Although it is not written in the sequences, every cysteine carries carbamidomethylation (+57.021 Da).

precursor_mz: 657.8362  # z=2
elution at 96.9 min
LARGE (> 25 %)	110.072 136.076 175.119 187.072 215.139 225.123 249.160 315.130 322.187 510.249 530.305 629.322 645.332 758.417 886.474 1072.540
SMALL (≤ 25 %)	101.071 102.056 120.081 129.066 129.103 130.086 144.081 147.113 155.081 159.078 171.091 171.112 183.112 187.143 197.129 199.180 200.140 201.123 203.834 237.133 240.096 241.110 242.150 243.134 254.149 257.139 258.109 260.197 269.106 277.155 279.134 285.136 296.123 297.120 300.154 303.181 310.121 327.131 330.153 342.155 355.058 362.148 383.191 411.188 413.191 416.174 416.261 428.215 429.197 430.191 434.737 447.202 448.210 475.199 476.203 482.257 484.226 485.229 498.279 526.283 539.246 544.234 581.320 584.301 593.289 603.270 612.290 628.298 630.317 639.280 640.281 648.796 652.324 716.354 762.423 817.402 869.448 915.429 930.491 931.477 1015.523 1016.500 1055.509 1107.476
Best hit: ELGEQIDNLQR [0.99]
Chemical formula: C54H91N17O21
Backbone bonds with an ion: 9 of 10
Observed mass: 1313.658 Da
Cleavage: one end was not made by the enzyme
Ions assigned: y5 at 645.332, a2 at 215.139, y9 at 1072.540, y6 at 758.417, internal-GE at 187.072, y7 at 886.474, y1 at 175.119, y4 at 530.305, internal-GEQ at 315.130, b2-H2O at 225.123, y2 at 303.181, a1 at 102.056, b4-H2O at 411.188, b2 at 243.134, y7-NH3 at 869.448, y3 at 416.261, imm. Q at 101.071, y8 at 1015.523, b5-H2O at 539.246, internal-GEQ-H2O at 297.120, y7-H2O^2 at 434.737, internal-LGEQ at 428.215, internal-QI at 242.150, internal-GE-CO at 159.078, b4 at 429.197, b3 at 300.154, b6-H2O at 652.324, internal-EQ-H2O at 240.096, y9-NH3 at 1055.509, internal-LG at 171.112, internal-EQ at 258.109

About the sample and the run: Taxonomy: Homo sapiens. Enzyme used for proteolysis: trypsin. Fragmentation used: HCD.